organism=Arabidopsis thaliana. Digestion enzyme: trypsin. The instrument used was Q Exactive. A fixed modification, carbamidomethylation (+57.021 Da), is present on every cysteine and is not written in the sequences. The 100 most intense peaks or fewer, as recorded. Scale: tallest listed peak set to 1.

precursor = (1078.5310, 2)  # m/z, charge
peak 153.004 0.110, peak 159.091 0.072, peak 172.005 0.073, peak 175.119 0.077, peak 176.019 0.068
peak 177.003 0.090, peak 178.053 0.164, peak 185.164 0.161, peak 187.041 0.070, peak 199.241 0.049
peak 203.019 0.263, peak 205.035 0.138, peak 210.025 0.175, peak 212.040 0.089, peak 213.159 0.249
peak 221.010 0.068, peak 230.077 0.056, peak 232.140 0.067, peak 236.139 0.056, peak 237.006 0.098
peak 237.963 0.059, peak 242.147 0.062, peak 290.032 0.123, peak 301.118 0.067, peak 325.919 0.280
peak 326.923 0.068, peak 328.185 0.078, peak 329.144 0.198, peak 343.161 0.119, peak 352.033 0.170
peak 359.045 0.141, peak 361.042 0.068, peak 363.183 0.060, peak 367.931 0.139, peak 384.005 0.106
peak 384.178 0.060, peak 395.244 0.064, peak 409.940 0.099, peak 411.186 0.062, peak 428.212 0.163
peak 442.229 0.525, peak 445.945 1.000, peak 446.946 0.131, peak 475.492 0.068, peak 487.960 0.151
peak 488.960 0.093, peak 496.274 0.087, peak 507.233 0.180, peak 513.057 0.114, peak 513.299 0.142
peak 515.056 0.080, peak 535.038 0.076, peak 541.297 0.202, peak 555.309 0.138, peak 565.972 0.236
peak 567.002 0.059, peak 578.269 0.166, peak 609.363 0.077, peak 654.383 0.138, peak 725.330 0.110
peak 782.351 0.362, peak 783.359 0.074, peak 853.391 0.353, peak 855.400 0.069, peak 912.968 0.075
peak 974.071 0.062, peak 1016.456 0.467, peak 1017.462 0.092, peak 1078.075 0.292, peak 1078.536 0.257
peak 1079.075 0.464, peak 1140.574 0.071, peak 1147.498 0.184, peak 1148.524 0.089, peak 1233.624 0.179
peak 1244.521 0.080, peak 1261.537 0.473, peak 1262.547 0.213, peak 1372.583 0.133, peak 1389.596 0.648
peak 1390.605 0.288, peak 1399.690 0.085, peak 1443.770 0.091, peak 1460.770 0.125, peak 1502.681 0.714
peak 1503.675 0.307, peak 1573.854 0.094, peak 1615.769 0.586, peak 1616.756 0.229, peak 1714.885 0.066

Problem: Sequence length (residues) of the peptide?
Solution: The peptide is 20 residues long.

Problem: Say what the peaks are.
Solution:
  175.119 y1 +R
  232.140 y2 +G
  363.183 y3 +M
  507.233 y5 +GS
  578.269 y6 +A
  725.330 y7 +F
  782.351 y8 +G
  853.391 y9 +A
  1016.456 y10 +Y
  1147.498 y11 +M
  1261.537 y12 +N
  1389.596 y13 +Q
  1502.681 y14 +L
  1615.769 y15 +L
  213.159 b2 +VL
  442.229 b4 +ND
  541.297 b5 +V
  654.383 b6 +L
  1244.521 y12-NH3
  1372.583 y13-NH3
  185.164 a2
  513.299 a5
  1078.536 p++
  230.077 int(ND)
  242.147 int(LQ)
  328.185 int(DVL)
  329.144 int(NDV)
  343.161 int(LND)
  783.359 y8 isotope
  1017.462 y10 isotope
  1262.547 y12 isotope
  1390.605 y13 isotope
  1503.675 y14 isotope

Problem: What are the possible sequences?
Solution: VLNDVLLQNMYAGFAGSMGR
ID confidence: 0.99

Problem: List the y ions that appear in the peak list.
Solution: y1, y2, y3, y5, y6, y7, y8, y9, y10, y11, y12, y13, y14 and y15.

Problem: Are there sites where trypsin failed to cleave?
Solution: No missed sites.